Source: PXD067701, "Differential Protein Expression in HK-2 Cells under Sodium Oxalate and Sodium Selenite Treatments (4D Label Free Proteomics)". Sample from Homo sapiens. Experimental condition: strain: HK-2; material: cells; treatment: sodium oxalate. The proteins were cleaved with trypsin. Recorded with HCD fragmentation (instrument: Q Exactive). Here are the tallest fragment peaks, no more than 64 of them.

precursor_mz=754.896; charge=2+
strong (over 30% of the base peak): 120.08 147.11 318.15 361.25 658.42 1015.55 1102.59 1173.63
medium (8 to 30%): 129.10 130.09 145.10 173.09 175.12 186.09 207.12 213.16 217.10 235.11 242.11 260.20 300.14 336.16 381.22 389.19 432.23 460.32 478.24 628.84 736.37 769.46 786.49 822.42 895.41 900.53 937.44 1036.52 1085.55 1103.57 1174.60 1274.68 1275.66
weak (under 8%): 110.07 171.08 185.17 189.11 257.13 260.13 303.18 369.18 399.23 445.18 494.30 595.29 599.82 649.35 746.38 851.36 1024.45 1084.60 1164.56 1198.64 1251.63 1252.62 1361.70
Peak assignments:
ion	m/z
y1 +K	147.11
y2 +I	260.20
y3 +T	361.25
y4 +V	460.32
y6 +PT	658.42
y7 +Q	786.49
y8 +N	900.53
y9 +D	1015.55
y10 +S	1102.59
y11 +A	1173.63
y12 +T	1274.68
y13 +S	1361.70
b2 +FS	235.11
b3 +T	336.16
b8	851.36
y1-H2O	129.10
y1-NH3	130.09
y7-NH3	769.46
y12-H2O^2	628.84
b2-H2O	217.10
b3-H2O	318.15
b4-H2O	389.19
a2	207.12
p-NH3^2	746.38
internal-TA-CO	145.10
internal-TA	173.09
internal-STA	260.13
internal-PTVT	399.23
F immonium	120.08
Rank 1: FSTASDNQPTVTIK
Probability correct: 0.99
Theoretical neutral mass: 1507.7518 Da
Share of listed intensity explained: 68%
Cleavages seen: 12 of 13
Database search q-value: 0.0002
Protein: Endoplasmic reticulum chaperone BiP (HSPA5, P11021)
Protein positions: 451-464
Measured neutral mass: 1507.777 Da
Peptide ends: one end was not made by the enzyme
Order not fixed by the main ion series: P9-T10